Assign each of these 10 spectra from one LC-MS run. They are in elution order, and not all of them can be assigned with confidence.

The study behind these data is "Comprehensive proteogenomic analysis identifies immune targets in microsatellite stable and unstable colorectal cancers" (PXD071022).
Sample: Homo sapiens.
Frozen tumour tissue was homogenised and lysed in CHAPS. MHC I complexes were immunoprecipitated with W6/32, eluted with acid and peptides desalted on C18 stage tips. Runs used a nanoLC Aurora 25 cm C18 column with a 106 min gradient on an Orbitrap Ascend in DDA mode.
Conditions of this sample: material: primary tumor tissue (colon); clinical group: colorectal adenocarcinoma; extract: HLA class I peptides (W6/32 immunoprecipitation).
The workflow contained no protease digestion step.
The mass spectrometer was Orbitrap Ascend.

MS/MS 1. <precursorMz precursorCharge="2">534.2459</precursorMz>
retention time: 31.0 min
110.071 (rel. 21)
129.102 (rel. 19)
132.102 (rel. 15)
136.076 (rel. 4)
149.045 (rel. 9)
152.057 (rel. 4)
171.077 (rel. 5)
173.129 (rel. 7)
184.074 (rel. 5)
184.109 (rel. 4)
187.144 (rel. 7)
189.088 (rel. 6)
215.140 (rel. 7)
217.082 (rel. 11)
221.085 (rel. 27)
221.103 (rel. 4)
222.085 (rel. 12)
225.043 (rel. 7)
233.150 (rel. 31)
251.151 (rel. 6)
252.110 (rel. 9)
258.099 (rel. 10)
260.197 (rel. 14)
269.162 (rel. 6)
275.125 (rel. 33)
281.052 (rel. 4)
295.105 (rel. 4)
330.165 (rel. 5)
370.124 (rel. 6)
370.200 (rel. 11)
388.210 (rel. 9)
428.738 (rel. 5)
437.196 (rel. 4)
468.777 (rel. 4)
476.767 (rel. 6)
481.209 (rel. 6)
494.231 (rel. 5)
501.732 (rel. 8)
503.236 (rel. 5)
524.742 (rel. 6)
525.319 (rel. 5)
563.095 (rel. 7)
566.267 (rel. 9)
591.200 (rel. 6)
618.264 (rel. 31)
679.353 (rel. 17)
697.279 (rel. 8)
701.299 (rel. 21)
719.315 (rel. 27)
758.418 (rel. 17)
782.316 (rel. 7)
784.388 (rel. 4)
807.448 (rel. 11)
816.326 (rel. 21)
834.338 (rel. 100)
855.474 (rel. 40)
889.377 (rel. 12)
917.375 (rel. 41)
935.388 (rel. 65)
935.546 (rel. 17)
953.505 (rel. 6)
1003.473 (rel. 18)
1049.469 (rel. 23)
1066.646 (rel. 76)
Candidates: no confident match

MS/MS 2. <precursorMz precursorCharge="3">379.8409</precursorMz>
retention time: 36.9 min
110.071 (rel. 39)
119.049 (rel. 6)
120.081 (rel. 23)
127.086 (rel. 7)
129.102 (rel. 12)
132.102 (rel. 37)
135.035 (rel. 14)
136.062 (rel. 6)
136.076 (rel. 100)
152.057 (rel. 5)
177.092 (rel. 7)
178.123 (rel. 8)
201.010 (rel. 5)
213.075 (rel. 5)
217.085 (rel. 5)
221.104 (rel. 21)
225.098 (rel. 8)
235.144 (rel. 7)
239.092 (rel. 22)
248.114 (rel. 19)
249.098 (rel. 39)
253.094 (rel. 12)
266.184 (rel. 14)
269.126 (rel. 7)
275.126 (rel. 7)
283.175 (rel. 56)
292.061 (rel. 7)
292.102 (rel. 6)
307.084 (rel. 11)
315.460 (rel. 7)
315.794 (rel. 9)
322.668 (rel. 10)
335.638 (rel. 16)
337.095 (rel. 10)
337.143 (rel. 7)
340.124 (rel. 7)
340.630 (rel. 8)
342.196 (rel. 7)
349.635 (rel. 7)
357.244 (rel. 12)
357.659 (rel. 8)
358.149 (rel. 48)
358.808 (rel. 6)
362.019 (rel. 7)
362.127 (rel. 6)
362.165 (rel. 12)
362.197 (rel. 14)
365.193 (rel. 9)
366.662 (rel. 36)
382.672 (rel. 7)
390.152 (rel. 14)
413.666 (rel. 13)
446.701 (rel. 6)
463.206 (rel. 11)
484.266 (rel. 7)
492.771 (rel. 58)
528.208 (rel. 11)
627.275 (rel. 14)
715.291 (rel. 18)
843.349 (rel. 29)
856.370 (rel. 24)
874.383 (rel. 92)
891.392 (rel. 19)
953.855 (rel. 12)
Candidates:
#1 DHHGPGNQYL, probability 0.85
Modifications: none
Molecular formula: C49H68N16O16
Matched intensity: 30%
Cleavages seen: 5 of 9
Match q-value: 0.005
From protein: Phospholipid phosphatase-related protein type 4 (PLPPR4, Q7Z2D5)
Protein positions: 493-502
Peaks accounted for:
- 132.102: y1
- 253.094: b2
- 390.152: b3
- 715.291: b7
- 358.149: b7^2
- 843.349: b8
- 349.635: b7-17^2
- 413.666: b8-17^2
- 225.098: a2
- 269.126: internal PGN
- 110.071: imm(H)
- 136.076: imm(Y)

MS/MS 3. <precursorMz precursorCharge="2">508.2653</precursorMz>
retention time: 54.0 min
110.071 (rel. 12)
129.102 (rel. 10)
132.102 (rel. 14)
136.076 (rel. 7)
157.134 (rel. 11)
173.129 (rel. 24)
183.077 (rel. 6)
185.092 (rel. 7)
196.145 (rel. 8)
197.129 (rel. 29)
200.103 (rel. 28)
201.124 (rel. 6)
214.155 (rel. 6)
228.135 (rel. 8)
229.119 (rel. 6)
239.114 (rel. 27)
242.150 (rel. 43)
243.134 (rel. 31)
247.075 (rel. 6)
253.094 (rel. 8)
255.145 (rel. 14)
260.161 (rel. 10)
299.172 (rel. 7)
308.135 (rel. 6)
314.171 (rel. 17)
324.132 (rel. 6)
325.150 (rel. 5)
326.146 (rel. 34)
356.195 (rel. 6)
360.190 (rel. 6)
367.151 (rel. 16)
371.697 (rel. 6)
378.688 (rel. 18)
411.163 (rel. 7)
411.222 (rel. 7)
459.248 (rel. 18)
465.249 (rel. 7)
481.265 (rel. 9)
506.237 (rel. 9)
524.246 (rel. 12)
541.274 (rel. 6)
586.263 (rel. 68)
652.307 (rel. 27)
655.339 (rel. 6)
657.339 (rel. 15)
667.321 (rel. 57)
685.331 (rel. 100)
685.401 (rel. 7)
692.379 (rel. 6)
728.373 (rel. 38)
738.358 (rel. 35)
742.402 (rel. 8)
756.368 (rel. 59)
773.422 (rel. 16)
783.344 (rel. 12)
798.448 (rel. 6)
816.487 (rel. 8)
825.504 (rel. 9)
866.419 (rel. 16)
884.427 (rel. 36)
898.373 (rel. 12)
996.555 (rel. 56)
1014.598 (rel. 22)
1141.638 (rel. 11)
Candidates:
#1 THSPYVAQI, probability 0.95
Modifications: none
Molecular formula: C46H70N12O14
Matched intensity: 60%
Cleavages seen: 6 of 8
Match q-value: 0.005
Peaks accounted for:
- 132.102: y1
- 260.161: y2
- 239.114: b2
- 326.146: b3
- 586.263: b5
- 685.331: b6
- 756.368: b7
- 378.688: b7^2
- 884.427: b8
- 242.150: y2-18
- 243.134: y2-17
- 314.171: y3-17
- 308.135: b3-18
- 667.321: b6-18
- 738.358: b7-18
- 866.419: b8-18
- 657.339: a6
- 728.373: a7
- 185.092: internal SP
- 200.103: internal AQ
- 299.172: internal VAQ
- 360.190: internal PYV
- 110.071: imm(H)
- 136.076: imm(Y)
Probable co-eluting peptide: DHASIQMNV [z=2] - b2 253.094, b3 324.132, b4 411.163, b5 524.246, b6 652.307, b7 783.344

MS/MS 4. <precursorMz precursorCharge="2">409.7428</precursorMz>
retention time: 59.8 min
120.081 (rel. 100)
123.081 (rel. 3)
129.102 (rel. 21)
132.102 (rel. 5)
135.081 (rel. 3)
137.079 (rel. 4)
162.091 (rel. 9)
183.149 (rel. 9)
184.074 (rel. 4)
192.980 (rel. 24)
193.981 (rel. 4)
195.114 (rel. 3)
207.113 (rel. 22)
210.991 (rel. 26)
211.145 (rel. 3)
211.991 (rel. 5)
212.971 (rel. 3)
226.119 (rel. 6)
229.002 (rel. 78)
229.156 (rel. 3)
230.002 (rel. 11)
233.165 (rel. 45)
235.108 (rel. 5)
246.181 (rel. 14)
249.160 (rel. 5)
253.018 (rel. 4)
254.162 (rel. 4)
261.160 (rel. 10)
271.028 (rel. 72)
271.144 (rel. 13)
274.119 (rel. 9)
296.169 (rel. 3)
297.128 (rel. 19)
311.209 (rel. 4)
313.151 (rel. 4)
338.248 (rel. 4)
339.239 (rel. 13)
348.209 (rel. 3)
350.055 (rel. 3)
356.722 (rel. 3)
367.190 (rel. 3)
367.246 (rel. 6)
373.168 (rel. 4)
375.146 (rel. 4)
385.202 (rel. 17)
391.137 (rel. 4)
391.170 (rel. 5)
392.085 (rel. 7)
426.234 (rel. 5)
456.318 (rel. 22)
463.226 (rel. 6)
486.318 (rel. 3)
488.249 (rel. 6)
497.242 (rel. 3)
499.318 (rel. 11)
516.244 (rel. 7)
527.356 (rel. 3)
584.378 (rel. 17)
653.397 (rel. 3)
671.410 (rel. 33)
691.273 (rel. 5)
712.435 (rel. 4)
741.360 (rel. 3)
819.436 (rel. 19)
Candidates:
#1 FSGAPLKV, probability 0.95
Modifications: none
Molecular formula: C39H63N9O10
Matched intensity: 33%
Cleavages seen: 5 of 7
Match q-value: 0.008
From protein: Metaxin-3 (MTX3, Q5HYI7)
Protein positions: 32-39
Peaks accounted for:
- 246.181: y2
- 456.318: y4
- 527.356: y5
- 584.378: y6
- 671.410: y7
- 235.108: b2
- 229.156: y2-17
- 653.397: y7-18
- 274.119: b3-18
- 207.113: a2
- 226.119: internal GAP
- 313.151: internal SGAP
- 339.239: internal PLK
- 120.081: imm(F)

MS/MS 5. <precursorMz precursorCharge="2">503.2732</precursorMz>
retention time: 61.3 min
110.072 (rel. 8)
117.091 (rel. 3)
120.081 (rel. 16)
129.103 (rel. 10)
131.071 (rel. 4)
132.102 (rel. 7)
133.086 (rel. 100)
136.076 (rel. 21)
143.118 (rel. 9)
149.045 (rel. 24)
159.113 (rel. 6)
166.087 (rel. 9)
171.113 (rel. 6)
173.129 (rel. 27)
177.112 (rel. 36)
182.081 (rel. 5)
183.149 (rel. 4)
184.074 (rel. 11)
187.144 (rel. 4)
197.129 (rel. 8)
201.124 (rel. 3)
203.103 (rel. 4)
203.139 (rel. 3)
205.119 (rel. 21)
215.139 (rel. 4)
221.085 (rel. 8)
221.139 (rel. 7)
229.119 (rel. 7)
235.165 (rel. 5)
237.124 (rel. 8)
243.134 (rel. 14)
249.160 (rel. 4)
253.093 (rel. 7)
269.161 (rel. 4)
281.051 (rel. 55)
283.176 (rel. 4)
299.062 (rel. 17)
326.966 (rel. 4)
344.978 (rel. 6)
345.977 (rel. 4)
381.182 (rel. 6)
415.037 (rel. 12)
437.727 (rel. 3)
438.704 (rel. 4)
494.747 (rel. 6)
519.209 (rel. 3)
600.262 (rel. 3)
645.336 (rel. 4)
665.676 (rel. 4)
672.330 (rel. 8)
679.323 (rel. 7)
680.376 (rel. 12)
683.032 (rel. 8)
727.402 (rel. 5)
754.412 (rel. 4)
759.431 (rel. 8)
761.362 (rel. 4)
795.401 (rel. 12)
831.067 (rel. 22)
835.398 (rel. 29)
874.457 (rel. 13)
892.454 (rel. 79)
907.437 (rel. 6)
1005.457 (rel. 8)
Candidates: none found

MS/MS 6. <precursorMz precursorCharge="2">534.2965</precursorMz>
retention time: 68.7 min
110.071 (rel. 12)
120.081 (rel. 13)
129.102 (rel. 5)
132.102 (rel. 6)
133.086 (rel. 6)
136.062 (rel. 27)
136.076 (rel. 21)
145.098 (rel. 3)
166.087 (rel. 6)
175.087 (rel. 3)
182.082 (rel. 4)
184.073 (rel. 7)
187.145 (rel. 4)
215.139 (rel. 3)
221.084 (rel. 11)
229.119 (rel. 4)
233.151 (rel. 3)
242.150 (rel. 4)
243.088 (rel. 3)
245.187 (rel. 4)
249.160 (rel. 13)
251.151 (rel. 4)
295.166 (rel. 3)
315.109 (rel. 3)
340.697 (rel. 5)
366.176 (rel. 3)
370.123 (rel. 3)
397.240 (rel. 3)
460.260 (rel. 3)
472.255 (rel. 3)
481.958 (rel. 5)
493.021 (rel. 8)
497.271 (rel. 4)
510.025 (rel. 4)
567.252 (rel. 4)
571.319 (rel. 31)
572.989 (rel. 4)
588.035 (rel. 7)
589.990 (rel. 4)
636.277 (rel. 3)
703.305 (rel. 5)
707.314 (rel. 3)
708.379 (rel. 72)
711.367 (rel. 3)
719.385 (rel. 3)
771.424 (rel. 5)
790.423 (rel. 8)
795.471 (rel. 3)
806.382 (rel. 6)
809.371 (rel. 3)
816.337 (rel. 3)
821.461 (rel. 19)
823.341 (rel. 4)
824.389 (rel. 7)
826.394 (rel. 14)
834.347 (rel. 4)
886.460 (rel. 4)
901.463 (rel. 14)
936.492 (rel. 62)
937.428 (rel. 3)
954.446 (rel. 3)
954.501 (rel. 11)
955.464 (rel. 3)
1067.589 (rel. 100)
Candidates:
#1 TRDVVHLDL, probability 0.80
Peaks accounted for:
- 132.102: y1
- 497.271: y4
- 472.255: b4
- 571.319: b5
- 708.379: b6
- 821.461: b7
- 936.492: b8
- 229.119: y2-18
- 1067.589: precursor
- 366.176: internal HLD
- 110.071: imm(H)

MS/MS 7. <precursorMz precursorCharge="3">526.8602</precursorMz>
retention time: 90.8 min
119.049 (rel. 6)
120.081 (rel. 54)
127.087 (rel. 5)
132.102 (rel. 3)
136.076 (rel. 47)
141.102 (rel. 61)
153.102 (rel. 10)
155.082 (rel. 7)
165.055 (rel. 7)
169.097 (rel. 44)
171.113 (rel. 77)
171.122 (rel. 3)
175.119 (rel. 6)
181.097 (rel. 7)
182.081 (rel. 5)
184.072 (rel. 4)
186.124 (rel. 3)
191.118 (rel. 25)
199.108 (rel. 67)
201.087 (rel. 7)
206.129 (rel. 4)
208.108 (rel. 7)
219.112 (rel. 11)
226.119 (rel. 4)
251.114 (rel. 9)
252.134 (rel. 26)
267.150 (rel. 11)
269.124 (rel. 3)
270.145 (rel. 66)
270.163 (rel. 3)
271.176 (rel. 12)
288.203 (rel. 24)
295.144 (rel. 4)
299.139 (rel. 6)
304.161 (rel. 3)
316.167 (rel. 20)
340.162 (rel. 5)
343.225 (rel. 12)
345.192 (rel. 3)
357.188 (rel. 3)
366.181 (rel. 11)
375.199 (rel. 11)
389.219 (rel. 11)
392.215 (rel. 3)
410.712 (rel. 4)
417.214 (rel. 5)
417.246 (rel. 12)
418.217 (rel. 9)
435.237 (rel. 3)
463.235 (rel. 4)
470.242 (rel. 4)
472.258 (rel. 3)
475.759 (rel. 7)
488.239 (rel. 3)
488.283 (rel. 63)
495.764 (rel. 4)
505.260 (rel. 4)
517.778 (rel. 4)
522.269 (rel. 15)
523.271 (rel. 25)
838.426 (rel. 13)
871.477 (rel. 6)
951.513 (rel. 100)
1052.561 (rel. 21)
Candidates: unknown

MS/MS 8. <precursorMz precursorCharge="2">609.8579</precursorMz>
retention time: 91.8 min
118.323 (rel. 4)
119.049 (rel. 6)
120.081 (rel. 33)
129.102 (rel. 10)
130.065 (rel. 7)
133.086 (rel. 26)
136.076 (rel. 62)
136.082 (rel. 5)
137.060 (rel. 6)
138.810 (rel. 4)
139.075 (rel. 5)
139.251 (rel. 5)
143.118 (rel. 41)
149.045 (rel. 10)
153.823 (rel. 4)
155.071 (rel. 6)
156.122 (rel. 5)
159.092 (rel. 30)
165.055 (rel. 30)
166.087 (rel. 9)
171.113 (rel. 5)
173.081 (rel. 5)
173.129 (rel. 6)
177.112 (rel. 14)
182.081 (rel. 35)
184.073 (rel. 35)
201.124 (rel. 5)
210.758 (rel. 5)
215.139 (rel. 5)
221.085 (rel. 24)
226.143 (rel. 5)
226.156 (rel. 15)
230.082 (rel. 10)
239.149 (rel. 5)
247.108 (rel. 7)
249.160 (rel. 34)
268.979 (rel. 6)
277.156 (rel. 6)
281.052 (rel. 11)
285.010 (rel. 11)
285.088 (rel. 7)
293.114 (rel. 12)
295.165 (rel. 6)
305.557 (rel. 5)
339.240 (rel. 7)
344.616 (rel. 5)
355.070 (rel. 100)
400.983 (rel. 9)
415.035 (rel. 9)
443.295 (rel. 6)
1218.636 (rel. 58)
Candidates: no reliable match

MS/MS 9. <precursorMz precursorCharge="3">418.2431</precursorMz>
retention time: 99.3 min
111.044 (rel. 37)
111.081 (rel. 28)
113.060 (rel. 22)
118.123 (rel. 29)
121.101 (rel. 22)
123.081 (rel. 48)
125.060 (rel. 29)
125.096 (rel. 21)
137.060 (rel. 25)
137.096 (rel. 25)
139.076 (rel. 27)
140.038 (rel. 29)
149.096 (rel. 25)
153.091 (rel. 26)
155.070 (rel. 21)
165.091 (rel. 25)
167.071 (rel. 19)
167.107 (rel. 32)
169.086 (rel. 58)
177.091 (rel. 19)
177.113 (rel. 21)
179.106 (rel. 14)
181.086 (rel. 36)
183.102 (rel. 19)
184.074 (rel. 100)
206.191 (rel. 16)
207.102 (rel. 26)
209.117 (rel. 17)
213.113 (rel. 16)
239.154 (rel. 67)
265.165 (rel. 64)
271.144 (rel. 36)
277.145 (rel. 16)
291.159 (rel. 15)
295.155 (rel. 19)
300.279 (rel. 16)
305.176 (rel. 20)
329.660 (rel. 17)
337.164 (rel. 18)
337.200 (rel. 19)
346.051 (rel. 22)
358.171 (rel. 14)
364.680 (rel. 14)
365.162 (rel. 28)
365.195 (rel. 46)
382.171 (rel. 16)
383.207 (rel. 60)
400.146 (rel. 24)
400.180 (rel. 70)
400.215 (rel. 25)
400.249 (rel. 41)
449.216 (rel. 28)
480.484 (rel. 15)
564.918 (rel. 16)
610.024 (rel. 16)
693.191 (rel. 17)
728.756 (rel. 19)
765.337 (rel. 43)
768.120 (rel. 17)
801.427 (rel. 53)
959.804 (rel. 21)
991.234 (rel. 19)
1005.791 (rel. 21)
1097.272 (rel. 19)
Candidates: no peptide assigned

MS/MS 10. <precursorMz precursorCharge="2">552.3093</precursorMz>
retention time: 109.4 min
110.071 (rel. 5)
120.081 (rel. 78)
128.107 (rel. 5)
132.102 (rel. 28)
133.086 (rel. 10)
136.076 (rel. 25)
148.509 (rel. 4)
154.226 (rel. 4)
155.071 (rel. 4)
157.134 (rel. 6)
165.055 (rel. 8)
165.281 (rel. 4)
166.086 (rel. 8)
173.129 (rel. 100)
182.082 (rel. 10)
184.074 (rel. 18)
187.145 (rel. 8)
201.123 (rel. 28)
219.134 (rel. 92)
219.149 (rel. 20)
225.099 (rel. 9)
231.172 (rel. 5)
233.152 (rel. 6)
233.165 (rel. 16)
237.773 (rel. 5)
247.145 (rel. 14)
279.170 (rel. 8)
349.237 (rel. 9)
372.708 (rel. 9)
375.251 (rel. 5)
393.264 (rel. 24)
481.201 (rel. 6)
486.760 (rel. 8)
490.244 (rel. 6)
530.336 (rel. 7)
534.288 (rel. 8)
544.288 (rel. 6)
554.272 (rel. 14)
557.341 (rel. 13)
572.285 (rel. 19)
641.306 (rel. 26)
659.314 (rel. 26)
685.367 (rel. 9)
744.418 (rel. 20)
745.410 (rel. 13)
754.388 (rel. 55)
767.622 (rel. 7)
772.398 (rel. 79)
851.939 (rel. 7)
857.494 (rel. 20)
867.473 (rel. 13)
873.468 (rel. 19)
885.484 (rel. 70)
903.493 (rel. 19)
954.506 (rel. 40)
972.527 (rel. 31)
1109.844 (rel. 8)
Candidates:
#1 SLFSHSLISI, probability 0.95
Modifications: none
Molecular formula: C51H82N12O15
Matched intensity: 64%
Cleavages seen: 6 of 9
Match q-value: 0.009
From protein: Ubiquitin-protein ligase E3C (UBE3C, Q15386)
Protein positions: 505-514
Peaks accounted for:
- 132.102: y1
- 219.134: y2
- 903.493: y8
- 201.123: b2
- 572.285: b5
- 659.314: b6
- 772.398: b7
- 885.484: b8
- 486.760: b9^2
- 554.272: b5-18
- 641.306: b6-18
- 754.388: b7-18
- 867.473: b8-18
- 954.506: b9-18
- 173.129: a2
- 544.288: a5
- 225.099: internal SH
- 110.071: imm(H)
- 120.081: imm(F)